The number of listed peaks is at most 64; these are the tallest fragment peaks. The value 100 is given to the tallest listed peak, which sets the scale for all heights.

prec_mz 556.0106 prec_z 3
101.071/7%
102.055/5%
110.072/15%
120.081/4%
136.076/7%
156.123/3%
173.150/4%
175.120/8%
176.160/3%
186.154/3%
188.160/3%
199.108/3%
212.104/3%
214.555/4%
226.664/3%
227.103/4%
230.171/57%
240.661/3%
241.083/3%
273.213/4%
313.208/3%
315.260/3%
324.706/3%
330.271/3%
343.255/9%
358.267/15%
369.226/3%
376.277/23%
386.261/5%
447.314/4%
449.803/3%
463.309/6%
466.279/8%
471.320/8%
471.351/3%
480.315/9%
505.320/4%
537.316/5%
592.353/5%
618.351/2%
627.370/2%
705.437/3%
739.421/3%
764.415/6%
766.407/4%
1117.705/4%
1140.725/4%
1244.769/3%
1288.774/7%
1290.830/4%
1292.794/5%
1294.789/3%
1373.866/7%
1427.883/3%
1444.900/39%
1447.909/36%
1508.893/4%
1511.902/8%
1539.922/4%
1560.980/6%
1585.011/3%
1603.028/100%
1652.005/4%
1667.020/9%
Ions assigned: 101.071 -> imm(Q) | 102.055 -> imm(E) | 230.171 -> tag ion | 358.267 -> y1-H2O | 376.277 -> y1 | 463.309 -> y2 | 592.353 -> y3 | 705.437 -> y4
Leading candidate: (tmt)-M(ox)VK(tmt)QIESK(tmt)
Est. probability: 90%
Intensity explained: 22%; Cleavages seen: 4 of 7; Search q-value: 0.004; Protein: Thioredoxin (TXN, P10599); Location: 1-8; Species: Homo sapiens; Precursor neutral mass: 1665.010 Da; Stretches of unproven order: M1-Q4

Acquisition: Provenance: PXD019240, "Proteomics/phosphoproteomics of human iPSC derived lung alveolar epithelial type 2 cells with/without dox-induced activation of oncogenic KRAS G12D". Taxonomy: Homo sapiens. Experimental condition: strain: iPSC line with NKX2-1 GFP and SFTPC tdTomato reporters; material: iPSC-derived alveolar epithelial type 2 cells; genotype: doxycycline-inducible KRAS G12D in AAVS1; extract: whole proteome; tmt mix: doxycycline vs vehicle. enzyme=trypsin. Instrument | Q Exactive HF-X. Peaks come from MaxQuant's processed lists, in which most multiply charged fragments are given as 1+.